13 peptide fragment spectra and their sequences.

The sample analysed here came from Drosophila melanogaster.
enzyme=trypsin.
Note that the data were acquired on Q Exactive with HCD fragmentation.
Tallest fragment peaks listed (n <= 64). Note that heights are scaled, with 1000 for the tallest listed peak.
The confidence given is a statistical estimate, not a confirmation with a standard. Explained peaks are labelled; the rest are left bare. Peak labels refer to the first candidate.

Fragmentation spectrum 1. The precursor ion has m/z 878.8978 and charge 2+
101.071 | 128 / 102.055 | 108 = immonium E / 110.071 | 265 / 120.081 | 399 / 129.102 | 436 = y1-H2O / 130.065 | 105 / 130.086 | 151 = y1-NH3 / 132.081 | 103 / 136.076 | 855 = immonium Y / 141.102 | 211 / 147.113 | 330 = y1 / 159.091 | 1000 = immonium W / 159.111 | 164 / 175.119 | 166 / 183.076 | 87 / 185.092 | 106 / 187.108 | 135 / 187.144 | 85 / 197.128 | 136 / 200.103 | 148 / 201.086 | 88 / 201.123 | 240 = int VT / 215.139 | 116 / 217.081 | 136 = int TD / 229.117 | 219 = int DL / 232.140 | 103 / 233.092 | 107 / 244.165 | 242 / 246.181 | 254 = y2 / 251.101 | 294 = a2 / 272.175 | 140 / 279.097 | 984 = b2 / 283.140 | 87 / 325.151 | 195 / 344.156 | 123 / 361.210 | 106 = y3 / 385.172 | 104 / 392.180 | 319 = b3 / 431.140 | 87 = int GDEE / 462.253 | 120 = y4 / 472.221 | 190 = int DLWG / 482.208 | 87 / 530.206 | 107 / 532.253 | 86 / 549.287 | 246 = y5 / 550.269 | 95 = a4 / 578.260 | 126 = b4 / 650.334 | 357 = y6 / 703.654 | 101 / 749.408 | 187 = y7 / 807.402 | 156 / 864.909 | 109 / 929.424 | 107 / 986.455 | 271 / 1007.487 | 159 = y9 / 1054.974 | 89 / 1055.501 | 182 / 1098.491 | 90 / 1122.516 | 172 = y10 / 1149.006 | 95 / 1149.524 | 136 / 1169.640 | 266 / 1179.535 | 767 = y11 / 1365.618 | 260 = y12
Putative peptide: YDLWGDEEVTSTDVK [very high, 99%]
Mods: none
Monoisotopic mass: 1755.7839 Da
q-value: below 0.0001
Protein: Zinc finger Ran-binding domain-containing protein 2 (Dmel\CG3732, Q9W230)
Protein positions: 209-223

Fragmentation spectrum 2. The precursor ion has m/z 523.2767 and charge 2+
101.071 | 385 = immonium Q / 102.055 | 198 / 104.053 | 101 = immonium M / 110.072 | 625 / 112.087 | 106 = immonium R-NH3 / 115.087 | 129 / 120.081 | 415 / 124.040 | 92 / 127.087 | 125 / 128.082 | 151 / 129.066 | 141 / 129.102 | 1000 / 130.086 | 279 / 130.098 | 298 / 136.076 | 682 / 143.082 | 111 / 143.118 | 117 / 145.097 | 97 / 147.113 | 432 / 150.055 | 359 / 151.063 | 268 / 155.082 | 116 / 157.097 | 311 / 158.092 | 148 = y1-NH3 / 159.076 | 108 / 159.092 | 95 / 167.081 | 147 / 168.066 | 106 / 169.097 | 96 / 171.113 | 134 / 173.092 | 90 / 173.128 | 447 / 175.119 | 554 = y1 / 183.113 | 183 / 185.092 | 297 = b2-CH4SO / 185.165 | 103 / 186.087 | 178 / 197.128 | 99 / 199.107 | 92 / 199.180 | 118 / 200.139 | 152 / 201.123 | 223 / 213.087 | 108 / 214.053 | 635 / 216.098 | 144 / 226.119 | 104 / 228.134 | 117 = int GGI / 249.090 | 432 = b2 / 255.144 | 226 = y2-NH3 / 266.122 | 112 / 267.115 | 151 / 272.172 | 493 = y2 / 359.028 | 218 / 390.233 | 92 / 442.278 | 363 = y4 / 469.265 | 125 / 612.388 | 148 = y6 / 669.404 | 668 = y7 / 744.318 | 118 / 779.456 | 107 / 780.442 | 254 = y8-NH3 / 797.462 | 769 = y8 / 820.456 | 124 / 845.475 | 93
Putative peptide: TM[Oxidation]QGGIGIPR [very high, 99%]
Mods: oxidation on M2
Monoisotopic mass: 1044.5386 Da
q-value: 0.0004
Protein: Discs overgrown protein kinase (dco, O76324)
Protein positions: 58-67

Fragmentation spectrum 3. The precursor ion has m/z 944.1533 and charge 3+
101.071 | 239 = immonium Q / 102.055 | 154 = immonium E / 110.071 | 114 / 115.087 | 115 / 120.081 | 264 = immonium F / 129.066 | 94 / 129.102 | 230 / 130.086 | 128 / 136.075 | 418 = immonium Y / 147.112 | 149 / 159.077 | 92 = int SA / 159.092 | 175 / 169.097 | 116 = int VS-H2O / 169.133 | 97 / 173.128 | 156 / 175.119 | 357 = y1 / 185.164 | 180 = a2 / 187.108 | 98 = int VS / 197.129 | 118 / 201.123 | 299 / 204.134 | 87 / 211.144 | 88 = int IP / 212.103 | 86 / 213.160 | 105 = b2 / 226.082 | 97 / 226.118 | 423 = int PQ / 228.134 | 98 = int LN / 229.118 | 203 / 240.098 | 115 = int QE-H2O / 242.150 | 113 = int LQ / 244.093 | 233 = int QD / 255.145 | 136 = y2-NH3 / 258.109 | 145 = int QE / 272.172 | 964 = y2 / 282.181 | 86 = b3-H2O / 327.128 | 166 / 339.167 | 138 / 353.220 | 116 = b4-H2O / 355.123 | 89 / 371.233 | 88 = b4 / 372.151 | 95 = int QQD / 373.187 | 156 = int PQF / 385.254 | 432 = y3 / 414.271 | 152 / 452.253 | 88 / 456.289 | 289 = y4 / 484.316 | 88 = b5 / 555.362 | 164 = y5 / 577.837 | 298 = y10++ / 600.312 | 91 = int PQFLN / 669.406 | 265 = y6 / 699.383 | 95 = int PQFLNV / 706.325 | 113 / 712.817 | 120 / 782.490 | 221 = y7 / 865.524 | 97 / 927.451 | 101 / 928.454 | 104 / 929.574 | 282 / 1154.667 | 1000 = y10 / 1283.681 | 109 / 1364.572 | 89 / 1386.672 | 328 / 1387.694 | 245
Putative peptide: LVSALQQDYSAQDQEPQFLNVAIPR [very high, 99%]
Mods: none
Monoisotopic mass: 2829.4297 Da
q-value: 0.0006
Protein: Inactive selenide, water dikinase-like protein (Sps1, O18373)
Protein positions: 61-85

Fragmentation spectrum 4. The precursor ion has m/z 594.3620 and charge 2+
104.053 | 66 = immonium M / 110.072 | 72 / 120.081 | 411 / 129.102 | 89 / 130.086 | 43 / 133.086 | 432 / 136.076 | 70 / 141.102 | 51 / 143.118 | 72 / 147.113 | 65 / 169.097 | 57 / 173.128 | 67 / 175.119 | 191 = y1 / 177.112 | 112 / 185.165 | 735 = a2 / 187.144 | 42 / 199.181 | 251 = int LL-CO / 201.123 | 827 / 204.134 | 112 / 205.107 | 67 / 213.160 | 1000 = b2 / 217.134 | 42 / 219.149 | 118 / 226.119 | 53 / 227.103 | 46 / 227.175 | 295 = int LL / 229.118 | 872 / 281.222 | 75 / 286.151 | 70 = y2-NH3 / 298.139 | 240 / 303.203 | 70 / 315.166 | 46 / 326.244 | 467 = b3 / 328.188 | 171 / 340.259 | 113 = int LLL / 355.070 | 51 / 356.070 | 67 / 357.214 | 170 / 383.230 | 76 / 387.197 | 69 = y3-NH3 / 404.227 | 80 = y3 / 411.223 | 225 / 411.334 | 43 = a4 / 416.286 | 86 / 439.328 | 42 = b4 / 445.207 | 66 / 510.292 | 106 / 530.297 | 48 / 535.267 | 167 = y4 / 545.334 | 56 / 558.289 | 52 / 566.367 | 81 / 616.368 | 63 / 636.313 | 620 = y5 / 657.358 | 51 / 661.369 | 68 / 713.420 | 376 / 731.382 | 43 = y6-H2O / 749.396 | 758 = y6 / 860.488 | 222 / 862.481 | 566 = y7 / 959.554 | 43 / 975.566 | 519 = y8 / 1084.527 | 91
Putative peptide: VLLLLTMTQR [very high, 99%]
Mods: none
Monoisotopic mass: 1186.7108 Da
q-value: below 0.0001
Protein: Protein lingerer (lig, Q86S05)
Protein positions: 89-98

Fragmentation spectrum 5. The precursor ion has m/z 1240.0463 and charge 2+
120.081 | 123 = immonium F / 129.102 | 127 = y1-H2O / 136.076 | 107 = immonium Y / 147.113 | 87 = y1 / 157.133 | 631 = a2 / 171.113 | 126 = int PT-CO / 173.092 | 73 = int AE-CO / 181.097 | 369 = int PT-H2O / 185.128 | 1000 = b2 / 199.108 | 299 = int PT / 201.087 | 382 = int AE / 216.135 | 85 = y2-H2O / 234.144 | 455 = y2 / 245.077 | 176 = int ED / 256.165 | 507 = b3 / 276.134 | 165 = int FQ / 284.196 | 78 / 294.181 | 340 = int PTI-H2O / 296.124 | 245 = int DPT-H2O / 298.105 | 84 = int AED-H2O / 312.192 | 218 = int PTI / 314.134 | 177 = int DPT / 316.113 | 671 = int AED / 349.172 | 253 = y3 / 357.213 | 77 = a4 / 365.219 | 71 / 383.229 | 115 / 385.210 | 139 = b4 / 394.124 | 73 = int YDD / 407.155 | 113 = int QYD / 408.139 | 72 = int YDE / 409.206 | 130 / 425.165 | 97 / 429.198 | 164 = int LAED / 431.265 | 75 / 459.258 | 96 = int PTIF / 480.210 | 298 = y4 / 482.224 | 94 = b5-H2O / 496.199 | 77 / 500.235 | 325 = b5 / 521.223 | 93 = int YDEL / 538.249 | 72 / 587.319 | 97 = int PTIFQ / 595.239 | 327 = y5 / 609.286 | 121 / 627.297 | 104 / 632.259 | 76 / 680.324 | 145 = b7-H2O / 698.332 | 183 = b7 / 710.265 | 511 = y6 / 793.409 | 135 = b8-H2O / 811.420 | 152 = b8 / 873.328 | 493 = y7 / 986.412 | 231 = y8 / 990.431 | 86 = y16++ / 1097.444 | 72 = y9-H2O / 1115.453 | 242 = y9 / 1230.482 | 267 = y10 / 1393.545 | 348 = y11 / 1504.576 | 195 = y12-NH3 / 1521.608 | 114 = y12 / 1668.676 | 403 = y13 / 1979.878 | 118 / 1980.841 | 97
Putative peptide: ALAEDPTIFQYDELYDDMDSK [very high, 99%]
Mods: none
Monoisotopic mass: 2478.0785 Da
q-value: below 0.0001

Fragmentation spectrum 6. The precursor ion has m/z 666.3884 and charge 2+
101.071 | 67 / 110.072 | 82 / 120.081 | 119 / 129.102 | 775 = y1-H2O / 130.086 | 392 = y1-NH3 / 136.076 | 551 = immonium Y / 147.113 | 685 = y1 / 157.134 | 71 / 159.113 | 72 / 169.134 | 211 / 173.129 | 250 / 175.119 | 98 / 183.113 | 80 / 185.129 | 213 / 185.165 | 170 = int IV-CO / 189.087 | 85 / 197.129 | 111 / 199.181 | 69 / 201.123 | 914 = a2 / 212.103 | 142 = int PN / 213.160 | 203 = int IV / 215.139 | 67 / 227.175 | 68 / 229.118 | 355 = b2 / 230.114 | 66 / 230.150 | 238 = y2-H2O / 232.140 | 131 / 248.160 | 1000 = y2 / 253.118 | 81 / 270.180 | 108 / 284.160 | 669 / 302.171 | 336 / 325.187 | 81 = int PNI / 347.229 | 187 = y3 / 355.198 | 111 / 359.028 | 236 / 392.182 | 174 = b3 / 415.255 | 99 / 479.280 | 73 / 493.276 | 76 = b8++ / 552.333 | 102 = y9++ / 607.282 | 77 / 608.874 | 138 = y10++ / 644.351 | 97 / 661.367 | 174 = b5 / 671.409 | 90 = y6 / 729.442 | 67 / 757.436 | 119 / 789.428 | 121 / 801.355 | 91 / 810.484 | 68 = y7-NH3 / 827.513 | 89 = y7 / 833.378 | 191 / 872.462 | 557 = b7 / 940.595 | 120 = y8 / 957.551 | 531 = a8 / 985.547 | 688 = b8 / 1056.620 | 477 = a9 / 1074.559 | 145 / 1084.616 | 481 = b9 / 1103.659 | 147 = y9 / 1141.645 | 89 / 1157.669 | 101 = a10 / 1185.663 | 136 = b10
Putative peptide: DLYIRPNIVTK [very high, 99%]
Mods: none
Monoisotopic mass: 1330.7609 Da
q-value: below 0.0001
Protein: FACT complex subunit spt16 (dre4, Q8IRG6)
Protein positions: 670-680

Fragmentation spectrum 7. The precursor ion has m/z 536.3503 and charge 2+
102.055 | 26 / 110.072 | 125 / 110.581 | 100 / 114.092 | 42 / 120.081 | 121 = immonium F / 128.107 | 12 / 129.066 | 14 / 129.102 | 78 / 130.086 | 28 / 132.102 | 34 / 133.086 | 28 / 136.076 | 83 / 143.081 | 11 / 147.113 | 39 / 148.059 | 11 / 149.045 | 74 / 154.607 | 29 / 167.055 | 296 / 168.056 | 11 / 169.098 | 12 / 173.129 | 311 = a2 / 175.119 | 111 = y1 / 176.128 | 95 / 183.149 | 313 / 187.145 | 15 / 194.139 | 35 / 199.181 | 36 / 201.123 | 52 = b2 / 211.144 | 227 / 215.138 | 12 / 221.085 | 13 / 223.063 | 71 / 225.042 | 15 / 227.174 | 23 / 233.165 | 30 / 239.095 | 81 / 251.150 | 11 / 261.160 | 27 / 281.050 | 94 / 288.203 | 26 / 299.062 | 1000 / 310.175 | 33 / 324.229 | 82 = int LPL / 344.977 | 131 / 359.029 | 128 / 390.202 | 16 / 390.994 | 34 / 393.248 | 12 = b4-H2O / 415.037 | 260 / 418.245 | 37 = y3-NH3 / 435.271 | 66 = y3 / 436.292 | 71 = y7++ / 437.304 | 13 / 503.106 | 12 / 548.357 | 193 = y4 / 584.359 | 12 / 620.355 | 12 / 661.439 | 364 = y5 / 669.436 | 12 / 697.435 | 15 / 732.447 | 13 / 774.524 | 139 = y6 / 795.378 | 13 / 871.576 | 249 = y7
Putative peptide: SLPLLLIFR [very high, 99%]
Mods: none
Monoisotopic mass: 1070.6852 Da
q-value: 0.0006
Protein: PFTAIRE-interacting factor 1A, isoform H (Pif1A, A0A0B4JDD0)
Protein positions: 883-891

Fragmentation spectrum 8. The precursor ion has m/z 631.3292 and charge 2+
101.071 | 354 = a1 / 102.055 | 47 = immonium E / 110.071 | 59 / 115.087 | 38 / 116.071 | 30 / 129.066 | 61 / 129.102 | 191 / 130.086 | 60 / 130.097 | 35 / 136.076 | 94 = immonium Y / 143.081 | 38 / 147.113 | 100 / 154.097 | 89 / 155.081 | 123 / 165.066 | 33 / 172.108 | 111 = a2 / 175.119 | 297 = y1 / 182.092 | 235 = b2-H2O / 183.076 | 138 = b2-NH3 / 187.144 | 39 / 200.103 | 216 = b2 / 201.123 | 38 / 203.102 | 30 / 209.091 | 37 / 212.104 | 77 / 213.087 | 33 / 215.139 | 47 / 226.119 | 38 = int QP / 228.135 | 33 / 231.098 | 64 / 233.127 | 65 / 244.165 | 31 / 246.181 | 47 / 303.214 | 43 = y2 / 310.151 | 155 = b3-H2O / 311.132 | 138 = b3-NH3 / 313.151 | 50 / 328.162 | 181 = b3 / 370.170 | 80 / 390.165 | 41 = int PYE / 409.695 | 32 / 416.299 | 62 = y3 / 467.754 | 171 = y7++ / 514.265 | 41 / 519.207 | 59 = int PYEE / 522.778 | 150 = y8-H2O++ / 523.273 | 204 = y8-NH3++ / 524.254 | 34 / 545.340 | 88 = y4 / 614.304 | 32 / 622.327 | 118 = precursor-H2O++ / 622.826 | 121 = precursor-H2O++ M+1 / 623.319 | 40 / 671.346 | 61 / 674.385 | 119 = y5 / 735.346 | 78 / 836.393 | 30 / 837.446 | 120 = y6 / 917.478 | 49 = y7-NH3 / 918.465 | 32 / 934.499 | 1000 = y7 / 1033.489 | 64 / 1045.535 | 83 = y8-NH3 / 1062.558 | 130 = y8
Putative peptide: QAQPYEEIKR [very high, 99%]
Mods: none
Monoisotopic mass: 1260.6463 Da
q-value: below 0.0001
Protein: tRNA (cytosine(34)-C(5))-methyltransferase (Nsun2, Q9W4M9)
Protein positions: 28-37

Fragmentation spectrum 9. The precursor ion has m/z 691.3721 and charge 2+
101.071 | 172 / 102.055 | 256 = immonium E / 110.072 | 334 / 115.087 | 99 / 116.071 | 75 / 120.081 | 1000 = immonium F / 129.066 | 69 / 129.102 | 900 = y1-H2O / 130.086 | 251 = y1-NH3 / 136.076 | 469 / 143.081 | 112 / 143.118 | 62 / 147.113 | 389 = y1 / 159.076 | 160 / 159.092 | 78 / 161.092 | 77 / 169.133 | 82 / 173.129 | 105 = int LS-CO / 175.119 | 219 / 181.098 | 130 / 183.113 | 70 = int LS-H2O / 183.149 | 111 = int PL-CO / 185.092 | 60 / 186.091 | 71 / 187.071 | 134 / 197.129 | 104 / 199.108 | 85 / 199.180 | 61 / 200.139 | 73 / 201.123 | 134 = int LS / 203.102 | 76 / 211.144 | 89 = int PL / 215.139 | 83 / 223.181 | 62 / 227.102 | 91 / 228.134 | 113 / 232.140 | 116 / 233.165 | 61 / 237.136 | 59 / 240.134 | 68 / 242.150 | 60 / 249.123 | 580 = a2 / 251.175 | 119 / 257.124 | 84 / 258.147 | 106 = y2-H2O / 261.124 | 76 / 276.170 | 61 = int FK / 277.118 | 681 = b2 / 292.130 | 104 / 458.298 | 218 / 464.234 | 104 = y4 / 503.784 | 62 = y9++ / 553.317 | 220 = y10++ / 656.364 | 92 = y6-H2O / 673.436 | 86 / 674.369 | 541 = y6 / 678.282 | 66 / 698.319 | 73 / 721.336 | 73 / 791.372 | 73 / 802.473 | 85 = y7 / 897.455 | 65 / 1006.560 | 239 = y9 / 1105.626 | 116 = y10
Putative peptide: FEVGFKPLSTEK [very high, 99%]
Mods: none
Monoisotopic mass: 1380.7289 Da
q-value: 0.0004
Protein: DNA replication licensing factor Mcm7 (Mcm7, Q9XYU0)
Protein positions: 134-145

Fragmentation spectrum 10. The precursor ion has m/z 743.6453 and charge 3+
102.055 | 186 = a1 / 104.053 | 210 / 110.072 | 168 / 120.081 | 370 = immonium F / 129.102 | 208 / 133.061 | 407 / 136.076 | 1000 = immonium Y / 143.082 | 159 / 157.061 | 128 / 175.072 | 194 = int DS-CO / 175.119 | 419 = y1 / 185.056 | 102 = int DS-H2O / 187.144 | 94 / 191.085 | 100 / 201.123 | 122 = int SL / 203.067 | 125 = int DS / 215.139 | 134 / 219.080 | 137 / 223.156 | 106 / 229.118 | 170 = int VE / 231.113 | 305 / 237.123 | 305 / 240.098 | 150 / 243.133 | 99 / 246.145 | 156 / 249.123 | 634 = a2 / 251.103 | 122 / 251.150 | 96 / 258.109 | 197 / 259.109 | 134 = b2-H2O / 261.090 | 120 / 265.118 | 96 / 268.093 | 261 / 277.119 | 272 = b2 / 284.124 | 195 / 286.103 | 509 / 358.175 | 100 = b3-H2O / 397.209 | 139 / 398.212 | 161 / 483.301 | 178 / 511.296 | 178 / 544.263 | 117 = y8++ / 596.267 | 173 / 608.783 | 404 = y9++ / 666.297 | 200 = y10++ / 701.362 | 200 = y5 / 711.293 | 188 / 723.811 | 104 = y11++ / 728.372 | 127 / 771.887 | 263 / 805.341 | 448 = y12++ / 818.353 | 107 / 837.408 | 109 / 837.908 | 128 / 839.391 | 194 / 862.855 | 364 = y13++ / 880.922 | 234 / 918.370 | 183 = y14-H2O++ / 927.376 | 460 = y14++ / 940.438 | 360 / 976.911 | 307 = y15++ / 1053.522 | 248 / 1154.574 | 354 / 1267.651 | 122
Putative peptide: EFVEDYDDERDDSLYYR [very high, 99%]
Mods: none
Monoisotopic mass: 2227.9182 Da
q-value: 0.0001
Protein: BcDNA.LD23634 (BcDNA.LD23634, Q9V3Y5)
Protein positions: 497-513

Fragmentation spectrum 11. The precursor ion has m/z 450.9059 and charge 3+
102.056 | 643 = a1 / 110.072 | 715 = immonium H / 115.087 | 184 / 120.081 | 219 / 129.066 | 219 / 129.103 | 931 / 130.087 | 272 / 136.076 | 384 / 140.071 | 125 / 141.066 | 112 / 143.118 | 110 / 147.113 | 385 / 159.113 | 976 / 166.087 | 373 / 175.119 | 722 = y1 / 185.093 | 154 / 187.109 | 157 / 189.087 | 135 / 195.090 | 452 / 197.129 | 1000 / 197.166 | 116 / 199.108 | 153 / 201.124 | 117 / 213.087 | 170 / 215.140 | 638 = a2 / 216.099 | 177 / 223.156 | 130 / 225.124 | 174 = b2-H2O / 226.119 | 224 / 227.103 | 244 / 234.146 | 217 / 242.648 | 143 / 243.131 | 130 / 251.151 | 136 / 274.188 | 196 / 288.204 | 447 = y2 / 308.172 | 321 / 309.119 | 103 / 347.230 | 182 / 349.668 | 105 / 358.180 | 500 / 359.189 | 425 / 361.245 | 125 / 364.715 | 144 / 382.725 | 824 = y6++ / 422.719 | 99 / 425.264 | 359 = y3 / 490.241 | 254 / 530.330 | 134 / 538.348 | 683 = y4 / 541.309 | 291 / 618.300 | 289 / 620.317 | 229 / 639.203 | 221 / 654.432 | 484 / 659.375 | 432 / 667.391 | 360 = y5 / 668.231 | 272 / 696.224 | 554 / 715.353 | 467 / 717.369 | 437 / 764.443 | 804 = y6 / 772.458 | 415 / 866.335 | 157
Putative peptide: ELETNPELHIR [very high, 99%]
Mods: none
Monoisotopic mass: 1349.6939 Da
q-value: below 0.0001

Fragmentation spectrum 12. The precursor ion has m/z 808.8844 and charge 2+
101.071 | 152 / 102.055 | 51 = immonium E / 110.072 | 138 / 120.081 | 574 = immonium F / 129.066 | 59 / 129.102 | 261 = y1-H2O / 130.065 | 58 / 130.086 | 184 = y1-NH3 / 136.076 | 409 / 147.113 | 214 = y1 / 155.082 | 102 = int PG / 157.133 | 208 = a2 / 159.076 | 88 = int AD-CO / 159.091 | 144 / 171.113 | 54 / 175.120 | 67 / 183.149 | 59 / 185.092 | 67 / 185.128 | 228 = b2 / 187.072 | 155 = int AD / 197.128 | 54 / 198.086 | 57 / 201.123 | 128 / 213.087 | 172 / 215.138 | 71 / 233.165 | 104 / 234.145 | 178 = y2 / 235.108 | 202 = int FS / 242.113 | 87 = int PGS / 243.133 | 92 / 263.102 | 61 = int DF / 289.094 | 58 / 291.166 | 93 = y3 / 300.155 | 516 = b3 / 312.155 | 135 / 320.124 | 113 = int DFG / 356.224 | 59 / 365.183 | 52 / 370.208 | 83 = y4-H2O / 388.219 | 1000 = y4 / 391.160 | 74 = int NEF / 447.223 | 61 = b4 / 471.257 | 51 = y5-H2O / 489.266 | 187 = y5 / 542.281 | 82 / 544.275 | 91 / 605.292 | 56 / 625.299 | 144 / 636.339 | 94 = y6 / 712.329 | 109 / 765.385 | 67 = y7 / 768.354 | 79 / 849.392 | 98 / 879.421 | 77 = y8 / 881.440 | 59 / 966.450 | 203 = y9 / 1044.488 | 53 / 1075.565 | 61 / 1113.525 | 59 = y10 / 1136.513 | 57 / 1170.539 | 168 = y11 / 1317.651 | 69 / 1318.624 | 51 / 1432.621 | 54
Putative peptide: IADFGFSNEFTPGSK [very high, 99%]
Mods: none
Monoisotopic mass: 1615.7518 Da
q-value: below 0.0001
Protein: MAP/microtubule affinity-regulating kinase 3 (par-1, A1ZBL9)
Protein positions: 391-405

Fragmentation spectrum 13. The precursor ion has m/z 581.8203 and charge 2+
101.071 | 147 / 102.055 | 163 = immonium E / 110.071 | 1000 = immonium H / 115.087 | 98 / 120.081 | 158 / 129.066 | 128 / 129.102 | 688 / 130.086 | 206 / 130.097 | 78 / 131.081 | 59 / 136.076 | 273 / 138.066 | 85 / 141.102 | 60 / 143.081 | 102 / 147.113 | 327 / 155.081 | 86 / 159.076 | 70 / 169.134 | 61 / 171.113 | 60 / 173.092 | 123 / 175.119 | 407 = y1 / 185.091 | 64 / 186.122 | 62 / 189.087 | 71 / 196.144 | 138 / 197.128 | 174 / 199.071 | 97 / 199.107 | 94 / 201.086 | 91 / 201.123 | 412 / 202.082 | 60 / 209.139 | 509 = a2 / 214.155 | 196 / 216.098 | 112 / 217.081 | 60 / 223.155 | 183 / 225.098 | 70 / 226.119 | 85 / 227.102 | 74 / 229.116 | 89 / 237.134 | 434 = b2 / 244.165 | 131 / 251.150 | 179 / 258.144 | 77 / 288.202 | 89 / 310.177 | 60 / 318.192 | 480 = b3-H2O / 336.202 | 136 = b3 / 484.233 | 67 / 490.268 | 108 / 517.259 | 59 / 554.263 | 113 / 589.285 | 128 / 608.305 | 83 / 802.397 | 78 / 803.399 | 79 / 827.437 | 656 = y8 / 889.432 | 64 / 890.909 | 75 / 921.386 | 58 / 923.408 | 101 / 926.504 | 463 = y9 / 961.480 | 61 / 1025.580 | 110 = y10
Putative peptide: HVVPEVANAAR [high, 90%]
Mods: none
Monoisotopic mass: 1161.6255 Da
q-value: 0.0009
Protein: LD21615p (Dmel\CG2875, Q9W4R1)
Protein positions: 426-436